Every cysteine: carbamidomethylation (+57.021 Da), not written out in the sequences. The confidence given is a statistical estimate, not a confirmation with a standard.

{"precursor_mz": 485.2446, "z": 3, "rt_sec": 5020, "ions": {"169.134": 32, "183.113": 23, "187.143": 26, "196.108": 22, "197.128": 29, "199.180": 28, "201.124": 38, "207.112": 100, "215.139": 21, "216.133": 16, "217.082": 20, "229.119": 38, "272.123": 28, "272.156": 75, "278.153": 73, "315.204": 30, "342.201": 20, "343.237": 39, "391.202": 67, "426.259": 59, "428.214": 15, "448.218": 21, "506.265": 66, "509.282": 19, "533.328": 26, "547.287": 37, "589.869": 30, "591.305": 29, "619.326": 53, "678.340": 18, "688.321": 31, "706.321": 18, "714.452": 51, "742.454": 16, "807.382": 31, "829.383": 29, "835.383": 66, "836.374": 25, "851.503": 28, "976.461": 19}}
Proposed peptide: SFRPMSEIDLMK (possible)
Measured neutral mass: 1452.712 Da
Fragment annotation:
278.153 → y2 +MK
506.265 → y4 +DL
391.202 → b3 +SFR
196.108 → b3++
706.321 → b6 +PMS
835.383 → b7 +E
688.321 → b6-H2O
207.112 → a2
678.340 → a6
807.382 → a7
342.201 → internal IDL

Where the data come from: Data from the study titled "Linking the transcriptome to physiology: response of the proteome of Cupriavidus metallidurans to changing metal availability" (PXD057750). Source organism: Cupriavidus metallidurans CH34. Digestion was done with trypsin. Note that the data were acquired on Orbitrap Exploris 480 with HCD fragmentation.